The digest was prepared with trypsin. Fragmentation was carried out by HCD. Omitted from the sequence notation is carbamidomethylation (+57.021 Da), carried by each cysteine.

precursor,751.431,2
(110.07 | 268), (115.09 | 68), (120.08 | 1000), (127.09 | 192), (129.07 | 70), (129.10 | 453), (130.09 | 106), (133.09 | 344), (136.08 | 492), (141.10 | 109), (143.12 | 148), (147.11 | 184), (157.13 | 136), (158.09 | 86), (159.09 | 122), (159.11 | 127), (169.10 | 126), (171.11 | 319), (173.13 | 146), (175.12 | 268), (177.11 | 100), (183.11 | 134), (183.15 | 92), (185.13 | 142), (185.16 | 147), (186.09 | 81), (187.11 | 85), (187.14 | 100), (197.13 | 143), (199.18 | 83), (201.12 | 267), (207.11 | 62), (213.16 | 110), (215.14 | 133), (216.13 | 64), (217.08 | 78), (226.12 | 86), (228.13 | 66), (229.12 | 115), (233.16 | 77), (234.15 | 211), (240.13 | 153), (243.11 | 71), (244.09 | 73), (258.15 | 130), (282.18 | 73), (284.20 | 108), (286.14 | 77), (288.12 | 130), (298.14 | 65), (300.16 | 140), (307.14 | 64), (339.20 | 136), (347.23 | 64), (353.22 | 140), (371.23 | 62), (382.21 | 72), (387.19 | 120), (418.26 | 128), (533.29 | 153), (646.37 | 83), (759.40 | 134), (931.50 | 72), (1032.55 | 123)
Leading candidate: LGLSVTDAVIDALSK
Estimated confidence: 0.99
Mods: none
Intensity explained: 33%
Stretches of unproven order: L1-G2, D7-V9
Ions assigned:
(110.07 | 268) "?", (115.09 | 68) "?", (120.08 | 1000) "?", (127.09 | 192) "?", (129.07 | 70) "?", (129.10 | 453) "y1-18", (130.09 | 106) "y1-17", (133.09 | 344) "?", (136.08 | 492) "?", (141.10 | 109) "?", (143.12 | 148) "a2", (147.11 | 184) "y1", (157.13 | 136) "?", (158.09 | 86) "?", (159.09 | 122) "?", (159.11 | 127) "?", (169.10 | 126) "?", (171.11 | 319) "b2", (173.13 | 146) "?", (175.12 | 268) "?", (177.11 | 100) "?", (183.11 | 134) "?", (183.15 | 92) "?", (185.13 | 142) "?", (185.16 | 147) "?", (186.09 | 81) "?", (187.11 | 85) "?", (187.14 | 100) "?", (197.13 | 143) "?", (199.18 | 83) "?", (201.12 | 267) "?", (207.11 | 62) "?", (213.16 | 110) "?", (215.14 | 133) "?", (216.13 | 64) "y2-18", (217.08 | 78) "?", (226.12 | 86) "?", (228.13 | 66) "?", (229.12 | 115) "?", (233.16 | 77) "?", (234.15 | 211) "y2", (240.13 | 153) "GLS-18 internal", (243.11 | 71) "?", (244.09 | 73) "?", (258.15 | 130) "GLS internal", (282.18 | 73) "?", (284.20 | 108) "b3", (286.14 | 77) "DAV internal", (288.12 | 130) "TDA internal", (298.14 | 65) "?", (300.16 | 140) "IDA internal", (307.14 | 64) "?", (339.20 | 136) "?", (347.23 | 64) "y3", (353.22 | 140) "b4-18", (371.23 | 62) "b4", (382.21 | 72) "?", (387.19 | 120) "VTDA internal", (418.26 | 128) "y4", (533.29 | 153) "y5", (646.37 | 83) "y6", (759.40 | 134) "?", (931.50 | 72) "y9", (1032.55 | 123) "y10"